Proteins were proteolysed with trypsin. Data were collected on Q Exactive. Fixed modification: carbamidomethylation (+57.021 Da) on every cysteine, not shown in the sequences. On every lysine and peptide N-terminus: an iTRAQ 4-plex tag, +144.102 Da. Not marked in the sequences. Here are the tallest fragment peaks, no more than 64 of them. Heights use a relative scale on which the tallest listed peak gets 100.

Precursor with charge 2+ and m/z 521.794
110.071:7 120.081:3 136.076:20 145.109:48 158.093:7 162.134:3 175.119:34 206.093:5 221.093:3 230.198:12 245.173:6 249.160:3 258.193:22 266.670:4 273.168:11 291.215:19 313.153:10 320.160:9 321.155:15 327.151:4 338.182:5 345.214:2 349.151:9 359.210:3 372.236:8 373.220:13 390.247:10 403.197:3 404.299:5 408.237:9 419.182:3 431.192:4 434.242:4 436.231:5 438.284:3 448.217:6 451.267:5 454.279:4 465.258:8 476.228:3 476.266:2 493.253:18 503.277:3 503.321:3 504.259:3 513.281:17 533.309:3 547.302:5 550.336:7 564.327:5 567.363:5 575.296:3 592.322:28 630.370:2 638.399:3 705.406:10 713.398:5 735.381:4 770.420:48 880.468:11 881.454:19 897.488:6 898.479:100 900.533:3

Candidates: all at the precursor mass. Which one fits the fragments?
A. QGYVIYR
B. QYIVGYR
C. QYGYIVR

Candidate A, QGYVIYR. The number of matched b and y ions is 10 for A, 6 for B and 6 for C.

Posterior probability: 99%
Peak labels: {"175.119": "y1", "338.182": "y2", "451.267": "y3", "550.336": "y4", "713.398": "y5", "770.420": "y6", "273.168": "b1", "493.253": "b3", "592.322": "b4", "705.406": "b5", "158.093": "y1-NH3", "321.155": "y2-NH3", "434.242": "y3-NH3", "533.309": "y4-NH3", "476.228": "b3-NH3", "575.296": "b4-NH3", "245.173": "a1", "465.258": "a3", "564.327": "a4", "513.281": "prec-NH3(2+)", "320.160": "internal-GYV", "136.076": "imm(Y)", "145.109": "whole tag"}